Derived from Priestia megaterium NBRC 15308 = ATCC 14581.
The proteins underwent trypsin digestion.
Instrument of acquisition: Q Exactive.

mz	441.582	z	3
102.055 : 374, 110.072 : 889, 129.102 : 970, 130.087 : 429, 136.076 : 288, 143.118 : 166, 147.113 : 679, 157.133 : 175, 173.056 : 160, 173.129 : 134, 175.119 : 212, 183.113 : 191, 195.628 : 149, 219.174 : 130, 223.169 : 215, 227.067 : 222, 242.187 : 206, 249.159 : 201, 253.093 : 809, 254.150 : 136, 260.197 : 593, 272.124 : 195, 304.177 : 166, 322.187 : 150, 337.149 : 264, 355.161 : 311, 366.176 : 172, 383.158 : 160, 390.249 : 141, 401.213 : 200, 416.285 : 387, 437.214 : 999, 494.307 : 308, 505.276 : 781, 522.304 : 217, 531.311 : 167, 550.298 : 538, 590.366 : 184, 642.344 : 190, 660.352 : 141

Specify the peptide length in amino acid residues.
Its length is 12 residues.

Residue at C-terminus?
Lysine (K).

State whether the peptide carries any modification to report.
No modification to report.

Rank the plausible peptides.
ALHDLIEDGVLK
Estimated confidence: near certain
Other possibilities: none

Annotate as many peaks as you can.
147.113  y1 +K
260.197  y2 +L
416.285  y4 +GV
531.311  y5 +D
660.352  y6 +E
322.187  b3 +ALH
437.214  b4 +D
550.298  b5 +L
129.102  y1-H2O
130.087  y1-NH3
242.187  y2-H2O
642.344  y6-H2O
304.177  b3-H2O
157.133  a2
522.304  a5
173.056  int(DG)
253.093  int(HD)
272.124  int(DGV)
366.176  int(LHD)
102.055  immonium E
110.072  immonium H

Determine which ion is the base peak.
The peak at m/z 437.214 comes from b4, that is, the first 4 residues (ALHD), charge 1+.

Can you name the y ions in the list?
y1, y2, y4, y5 and y6.

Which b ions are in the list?
b3, b4 and b5.